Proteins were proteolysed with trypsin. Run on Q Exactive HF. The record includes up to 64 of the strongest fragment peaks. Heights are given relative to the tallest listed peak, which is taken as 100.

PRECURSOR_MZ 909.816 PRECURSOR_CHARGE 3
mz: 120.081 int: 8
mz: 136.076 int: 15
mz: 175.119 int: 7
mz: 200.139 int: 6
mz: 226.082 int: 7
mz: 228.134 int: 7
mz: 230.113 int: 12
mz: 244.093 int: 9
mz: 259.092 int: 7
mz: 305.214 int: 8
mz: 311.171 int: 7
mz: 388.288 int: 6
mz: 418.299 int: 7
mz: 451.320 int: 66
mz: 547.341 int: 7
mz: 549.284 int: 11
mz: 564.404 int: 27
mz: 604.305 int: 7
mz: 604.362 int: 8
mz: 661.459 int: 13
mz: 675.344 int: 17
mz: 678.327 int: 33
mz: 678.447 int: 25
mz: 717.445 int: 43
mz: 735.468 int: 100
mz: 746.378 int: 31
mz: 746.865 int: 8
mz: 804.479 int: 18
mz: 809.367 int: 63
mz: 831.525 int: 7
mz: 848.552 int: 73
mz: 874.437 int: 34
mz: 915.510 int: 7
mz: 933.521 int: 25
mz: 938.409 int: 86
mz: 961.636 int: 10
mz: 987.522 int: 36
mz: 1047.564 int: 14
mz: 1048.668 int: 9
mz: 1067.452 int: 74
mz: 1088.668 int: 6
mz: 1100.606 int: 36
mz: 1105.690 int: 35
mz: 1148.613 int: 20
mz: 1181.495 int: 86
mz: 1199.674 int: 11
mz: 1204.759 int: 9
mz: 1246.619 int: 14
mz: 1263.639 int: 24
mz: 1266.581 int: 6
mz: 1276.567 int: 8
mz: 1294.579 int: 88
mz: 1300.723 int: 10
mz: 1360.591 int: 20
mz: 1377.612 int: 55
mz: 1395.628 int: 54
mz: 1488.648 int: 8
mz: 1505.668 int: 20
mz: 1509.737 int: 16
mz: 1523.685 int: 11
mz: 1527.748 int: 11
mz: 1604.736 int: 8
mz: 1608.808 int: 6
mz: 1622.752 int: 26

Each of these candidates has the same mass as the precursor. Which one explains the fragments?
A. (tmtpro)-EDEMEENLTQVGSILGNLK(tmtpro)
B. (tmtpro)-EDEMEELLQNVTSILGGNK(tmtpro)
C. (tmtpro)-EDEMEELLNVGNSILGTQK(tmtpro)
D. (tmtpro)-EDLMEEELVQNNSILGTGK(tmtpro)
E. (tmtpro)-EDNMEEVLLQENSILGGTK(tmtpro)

Answer: A
Match counts for b and y ions: 19 for A, 7 for B, 6 for C, 4 for D and 3 for E.

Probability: 99%
What each peak is:
200.139: internal NL-CO
226.082: internal EN-H2O
228.134: internal NL
230.113: internal TQ
244.093: internal EN
259.092: internal EE
305.214: intact tag
451.320: y1
549.284: b2
564.404: y2
678.327: b3
678.447: y3
735.468: y4
809.367: b4
831.525: y5-NH3
848.552: y5
938.409: b5
961.636: y6
1048.668: y7
1067.452: b6
1088.668: y8-NH3
1105.690: y8
1181.495: b7
1204.759: y9
1266.581: a8
1276.567: b8-H2O
1294.579: b8
1377.612: b9-H2O
1395.628: b9
1505.668: b10-H2O
1523.685: b10
1604.736: b11-H2O
1622.752: b11